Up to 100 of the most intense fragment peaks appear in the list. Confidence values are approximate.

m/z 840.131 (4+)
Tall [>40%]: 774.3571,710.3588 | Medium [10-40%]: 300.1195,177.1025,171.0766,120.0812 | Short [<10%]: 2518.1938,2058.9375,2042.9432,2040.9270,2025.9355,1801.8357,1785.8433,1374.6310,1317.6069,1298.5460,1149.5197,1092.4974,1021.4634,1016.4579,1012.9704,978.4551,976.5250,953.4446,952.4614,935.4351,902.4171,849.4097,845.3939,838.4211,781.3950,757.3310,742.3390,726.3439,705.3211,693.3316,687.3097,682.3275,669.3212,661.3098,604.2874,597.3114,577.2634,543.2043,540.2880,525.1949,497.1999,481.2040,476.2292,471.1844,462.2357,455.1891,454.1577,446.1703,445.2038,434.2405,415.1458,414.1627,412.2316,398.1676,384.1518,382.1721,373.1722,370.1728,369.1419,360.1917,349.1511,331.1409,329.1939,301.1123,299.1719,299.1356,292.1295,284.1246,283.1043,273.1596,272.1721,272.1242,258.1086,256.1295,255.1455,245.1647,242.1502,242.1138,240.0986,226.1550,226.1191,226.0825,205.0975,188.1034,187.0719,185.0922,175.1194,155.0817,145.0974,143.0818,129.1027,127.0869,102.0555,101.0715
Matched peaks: no assignments
Peptide: none found
Observed mass: 3356.495 Da

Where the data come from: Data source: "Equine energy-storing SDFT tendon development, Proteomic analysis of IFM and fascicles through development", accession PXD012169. Taxonomy: Equus caballus. Experimental condition: material: superficial digital flexor tendon fascicles; time: 1-2 years. Digestion protease: trypsin. Tandem mass spectra were obtained on Q Exactive.